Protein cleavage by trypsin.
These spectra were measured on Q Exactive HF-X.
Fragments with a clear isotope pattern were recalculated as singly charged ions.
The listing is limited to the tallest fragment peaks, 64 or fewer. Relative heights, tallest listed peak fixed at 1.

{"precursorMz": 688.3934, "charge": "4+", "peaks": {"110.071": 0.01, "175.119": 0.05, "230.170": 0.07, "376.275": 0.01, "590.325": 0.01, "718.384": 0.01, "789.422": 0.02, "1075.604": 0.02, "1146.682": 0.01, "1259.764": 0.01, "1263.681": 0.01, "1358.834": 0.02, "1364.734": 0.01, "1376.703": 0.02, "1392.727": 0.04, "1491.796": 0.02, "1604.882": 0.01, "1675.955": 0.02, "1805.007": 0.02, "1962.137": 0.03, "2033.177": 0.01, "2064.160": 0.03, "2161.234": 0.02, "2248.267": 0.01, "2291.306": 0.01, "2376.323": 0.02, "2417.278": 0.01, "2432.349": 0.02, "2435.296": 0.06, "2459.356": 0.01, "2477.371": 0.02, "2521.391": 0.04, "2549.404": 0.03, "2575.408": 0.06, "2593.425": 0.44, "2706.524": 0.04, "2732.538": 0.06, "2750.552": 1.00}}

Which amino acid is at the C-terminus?
Arginine (R).

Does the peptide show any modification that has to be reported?
Yes. Present: a TMT 6/10/11-plex tag on the N-terminus, a TMT 6/10/11-plex tag on K3 and a TMT 6/10/11-plex tag on K11.

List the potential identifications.
(+229.16)-TEK(+229.16)EESTEVLK(+229.16)AQSAGTVR (99%)

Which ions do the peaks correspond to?
mz,ion
2750.552,p
230.170,intact tag
175.119,y1
1392.727,b8
1962.137,b11
1491.796,b9
2161.234,b13
789.422,y8
2376.323,b16
1805.007,y15
2477.371,b17
1075.604,b5
1358.834,y11
1675.955,y14
2459.356,b17-H2O
2248.267,b14
2291.306,y17
2033.177,b12
1604.882,b10
1263.681,b7
1146.682,y9
1259.764,y10
1364.734,a8
590.325,y6
718.384,y7

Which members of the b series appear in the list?
b5, b7, b8, b9, b10, b11, b12, b13, b14, b16 and b17.

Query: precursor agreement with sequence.
Expected m/z 688.3930; deviation +0.5 ppm.

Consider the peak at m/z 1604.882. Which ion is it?
m/z 1604.882, ion b10, the first 10 residues (TEKEESTEVL), charge 1+.

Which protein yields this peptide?
Calpastatin (CAST, P20810), residues 251 to 269.